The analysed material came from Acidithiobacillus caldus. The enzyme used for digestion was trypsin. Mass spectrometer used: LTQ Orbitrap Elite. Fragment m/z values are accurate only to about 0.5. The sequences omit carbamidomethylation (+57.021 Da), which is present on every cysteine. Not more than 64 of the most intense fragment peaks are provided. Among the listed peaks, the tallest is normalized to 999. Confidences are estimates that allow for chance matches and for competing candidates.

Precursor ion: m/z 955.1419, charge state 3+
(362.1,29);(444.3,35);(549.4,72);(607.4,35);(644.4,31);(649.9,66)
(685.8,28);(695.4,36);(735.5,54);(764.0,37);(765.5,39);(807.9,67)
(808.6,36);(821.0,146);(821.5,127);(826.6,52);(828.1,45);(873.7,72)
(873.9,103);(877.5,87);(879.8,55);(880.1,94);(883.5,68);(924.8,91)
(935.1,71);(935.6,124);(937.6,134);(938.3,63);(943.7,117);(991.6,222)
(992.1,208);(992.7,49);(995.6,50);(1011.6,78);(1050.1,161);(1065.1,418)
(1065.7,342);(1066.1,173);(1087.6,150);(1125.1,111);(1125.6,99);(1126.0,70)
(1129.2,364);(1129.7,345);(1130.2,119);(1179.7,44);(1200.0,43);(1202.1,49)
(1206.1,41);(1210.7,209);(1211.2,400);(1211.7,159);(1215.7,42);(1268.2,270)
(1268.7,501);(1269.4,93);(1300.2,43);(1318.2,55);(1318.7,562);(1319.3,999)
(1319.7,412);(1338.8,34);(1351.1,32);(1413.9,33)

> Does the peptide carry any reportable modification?
Negative.

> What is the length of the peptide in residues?
A total of 26 residues.

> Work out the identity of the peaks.
549.4	y4
649.9	y11++
1413.9	y12 +D
764.0	y13++ +I
821.0	y15++ +GG
877.5	y16++ +L
935.1	y17++ +D
991.6	y18++ +I
1065.1	y19++ +F
1129.2	y21++ +GA
1210.7	y22++ +Y
1268.2	y23++ +D
1318.7	y24++ +T
444.3	b4
607.4	b5 +Y
735.5	b7 +GA
995.6	b9 +FI
924.8	b18++
1050.1	b20++ +HI

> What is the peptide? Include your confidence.
NLTDYGAFIDLGGIDGLLHITDMGWR 0.99

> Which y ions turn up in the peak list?
y4, y11, y12, y13, y15, y16, y17, y18, y19, y21, y22, y23 and y24.

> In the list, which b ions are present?
b4, b5, b7, b9, b18 and b20.

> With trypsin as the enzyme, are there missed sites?
Missed cleavages: none.